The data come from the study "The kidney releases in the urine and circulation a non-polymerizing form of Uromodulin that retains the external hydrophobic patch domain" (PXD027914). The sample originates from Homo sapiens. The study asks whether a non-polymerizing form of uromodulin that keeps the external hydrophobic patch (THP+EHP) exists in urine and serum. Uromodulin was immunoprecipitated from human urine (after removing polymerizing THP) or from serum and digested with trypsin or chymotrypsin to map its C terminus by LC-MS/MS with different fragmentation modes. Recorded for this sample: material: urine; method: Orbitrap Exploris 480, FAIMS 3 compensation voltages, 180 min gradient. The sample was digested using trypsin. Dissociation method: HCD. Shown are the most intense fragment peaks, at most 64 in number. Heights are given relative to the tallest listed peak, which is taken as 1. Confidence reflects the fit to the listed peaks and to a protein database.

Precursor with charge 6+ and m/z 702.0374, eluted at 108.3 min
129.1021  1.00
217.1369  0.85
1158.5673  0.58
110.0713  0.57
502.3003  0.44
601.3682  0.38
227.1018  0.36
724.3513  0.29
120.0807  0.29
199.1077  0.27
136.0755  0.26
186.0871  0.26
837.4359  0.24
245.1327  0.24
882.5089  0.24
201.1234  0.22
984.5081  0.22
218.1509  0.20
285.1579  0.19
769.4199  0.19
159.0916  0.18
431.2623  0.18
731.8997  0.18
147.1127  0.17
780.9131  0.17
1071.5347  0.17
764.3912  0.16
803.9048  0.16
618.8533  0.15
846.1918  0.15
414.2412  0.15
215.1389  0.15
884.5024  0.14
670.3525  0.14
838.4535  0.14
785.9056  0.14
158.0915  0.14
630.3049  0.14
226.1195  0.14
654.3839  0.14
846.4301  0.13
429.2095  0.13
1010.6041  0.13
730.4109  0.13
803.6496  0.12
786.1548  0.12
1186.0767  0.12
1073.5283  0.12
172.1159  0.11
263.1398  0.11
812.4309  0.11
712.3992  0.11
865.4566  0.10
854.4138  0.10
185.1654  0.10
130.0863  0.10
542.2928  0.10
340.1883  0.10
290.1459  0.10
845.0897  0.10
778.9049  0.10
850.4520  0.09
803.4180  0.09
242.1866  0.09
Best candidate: KNADLQVLKPEPELVYEDLRGSVTFHC[Carbamidomethyl]ALGPEVANVAK 90%
Calculated mass: 4206.1783 Da
Bonds covered: 17 of 37
Protein match: Polymeric immunoglobulin receptor (PIGR, P01833)
Species: Homo sapiens
Residues the ladder does not order: K1-D4, P10-E11, P12-E13, L14-V15, Y16-V23, T24-G30, N35-V36
Peaks accounted for:
m/z 147.1127: y1
m/z 218.1509: y2
m/z 431.2623: y4
m/z 502.3003: y5
m/z 601.3682: y6
m/z 730.4109: y7
m/z 414.2412: y8 2+
m/z 845.0897: y23 3+
m/z 429.2095: b4
m/z 542.2928: b5
m/z 670.3525: b6
m/z 769.4199: b7
m/z 882.5089: b8
m/z 1010.6041: b9
m/z 618.8533: b11 2+
m/z 731.8997: b13 2+
m/z 865.4566: b23 3+
m/z 129.1021: y1-H2O
m/z 130.0863: y1-NH3
m/z 201.1234: y2-NH3
m/z 712.3992: y7-H2O
m/z 226.1195: b2-NH3
m/z 263.1398: b5-NH3 2+
m/z 285.1579: VAN internal
m/z 340.1883: PEL internal
m/z 110.0713: imm H
m/z 120.0807: imm F
m/z 136.0755: imm Y
Probably co-isolated: MLSSFLSEDVFK [z=2] - b2 245.1327, y6 724.3513, y7 837.4359, y8 984.5081, y9 1071.5347, y10 1158.5673